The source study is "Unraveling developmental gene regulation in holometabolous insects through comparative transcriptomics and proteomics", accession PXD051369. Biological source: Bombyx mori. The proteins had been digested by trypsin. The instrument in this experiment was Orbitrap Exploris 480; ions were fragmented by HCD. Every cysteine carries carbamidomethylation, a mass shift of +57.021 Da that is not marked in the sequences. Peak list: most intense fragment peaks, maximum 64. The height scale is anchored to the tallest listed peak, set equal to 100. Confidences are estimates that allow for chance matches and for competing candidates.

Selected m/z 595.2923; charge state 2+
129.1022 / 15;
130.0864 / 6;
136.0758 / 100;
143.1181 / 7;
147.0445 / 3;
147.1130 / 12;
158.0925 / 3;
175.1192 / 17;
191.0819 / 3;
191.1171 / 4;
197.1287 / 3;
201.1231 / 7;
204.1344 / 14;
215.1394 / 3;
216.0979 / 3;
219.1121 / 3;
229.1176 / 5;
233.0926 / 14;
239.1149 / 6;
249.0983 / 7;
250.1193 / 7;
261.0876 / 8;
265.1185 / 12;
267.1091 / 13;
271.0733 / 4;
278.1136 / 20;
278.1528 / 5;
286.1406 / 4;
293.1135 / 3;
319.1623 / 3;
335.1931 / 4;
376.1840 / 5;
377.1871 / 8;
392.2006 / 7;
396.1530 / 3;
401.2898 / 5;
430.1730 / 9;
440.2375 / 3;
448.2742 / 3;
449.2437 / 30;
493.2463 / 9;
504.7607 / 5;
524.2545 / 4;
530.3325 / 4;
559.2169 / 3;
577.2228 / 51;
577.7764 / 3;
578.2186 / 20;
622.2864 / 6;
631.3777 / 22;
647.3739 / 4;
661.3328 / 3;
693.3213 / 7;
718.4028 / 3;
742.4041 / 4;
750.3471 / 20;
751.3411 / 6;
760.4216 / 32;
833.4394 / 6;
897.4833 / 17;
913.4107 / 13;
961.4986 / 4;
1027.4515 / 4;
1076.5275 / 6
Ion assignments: 175.1192 y1 +R | 401.2898 y3 +LL | 530.3325 y4 +E | 631.3777 y5 +T | 760.4216 y6 +E | 897.4833 y7 +H | 449.2437 y7++ | 293.1135 b2 +YE | 430.1730 b3 +H | 559.2169 b4 +E | 158.0925 y1-NH3 | 742.4041 y6-H2O | 440.2375 y7-H2O++ | 504.7607 y8-H2O++ | 265.1185 a2 | 239.1149 internal EH-CO | 249.0983 internal EH-H2O | 267.1091 internal EH | 396.1530 internal EHE | 136.0758 imm. Y
Possible identities:
* YEHETELLR - very likely, 90%
Chemical formula: C52H80N14O18; Theoretical neutral mass: 1188.5775 Da; Precursor mass error: -6.3 ppm; Share of listed intensity explained: 46%; Bonds covered: 6 of 8; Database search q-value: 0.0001; Observed mass: 1188.570 Da; Residues the ladder does not order: Y1-E2
Probably co-isolated: IDGADAAQISTK [z=2] - 147.1130 y1 | 229.1176 b2 | 286.1406 b3 | 335.1931 y3 | 448.2742 y4 | 647.3739 y6 | 833.4394 y8 | 961.4986 y10 | 1076.5275 y11